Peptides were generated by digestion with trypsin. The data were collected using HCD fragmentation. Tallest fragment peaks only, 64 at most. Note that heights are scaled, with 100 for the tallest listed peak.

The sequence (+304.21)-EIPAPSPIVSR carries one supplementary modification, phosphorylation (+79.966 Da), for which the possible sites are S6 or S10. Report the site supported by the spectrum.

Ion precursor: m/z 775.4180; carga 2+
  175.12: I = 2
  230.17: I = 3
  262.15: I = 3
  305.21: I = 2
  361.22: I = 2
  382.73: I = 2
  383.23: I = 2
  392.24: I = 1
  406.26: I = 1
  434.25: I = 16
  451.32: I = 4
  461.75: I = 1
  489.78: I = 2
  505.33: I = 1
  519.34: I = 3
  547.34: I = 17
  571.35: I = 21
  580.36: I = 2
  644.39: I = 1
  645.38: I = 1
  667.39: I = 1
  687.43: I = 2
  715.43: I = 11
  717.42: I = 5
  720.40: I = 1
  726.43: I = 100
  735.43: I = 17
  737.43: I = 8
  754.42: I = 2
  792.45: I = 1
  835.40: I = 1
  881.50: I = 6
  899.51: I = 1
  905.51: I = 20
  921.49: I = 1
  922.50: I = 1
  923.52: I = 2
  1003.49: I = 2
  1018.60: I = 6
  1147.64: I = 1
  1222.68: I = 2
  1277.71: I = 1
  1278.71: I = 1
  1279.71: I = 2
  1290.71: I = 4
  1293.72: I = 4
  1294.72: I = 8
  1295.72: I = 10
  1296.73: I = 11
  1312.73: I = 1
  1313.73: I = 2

The peptide is (+304.21)-EIPAPS(+79.97)PIVSR; the site is S6. y2 at 262.15, y3 at 361.22 and y5 at 571.35 will fit S6 but will not fit S10.

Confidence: secure, 99%
Assigned peaks: y1 at 175.12, y2 at 262.15, y3 at 361.22, y5 at 571.35, y7 at 835.40, y9 at 1003.49, b1 at 434.25, b2 at 547.34, b3 at 644.39, b4 at 715.43, y7-H3PO4 at 737.43, y9-H3PO4 at 905.51, y10-H3PO4 at 1018.60, b6-H3PO4 at 881.50, a1 at 406.26, a2 at 519.34, a4 at 687.43, prec-H3PO4^2 at 726.43, intact tag at 305.21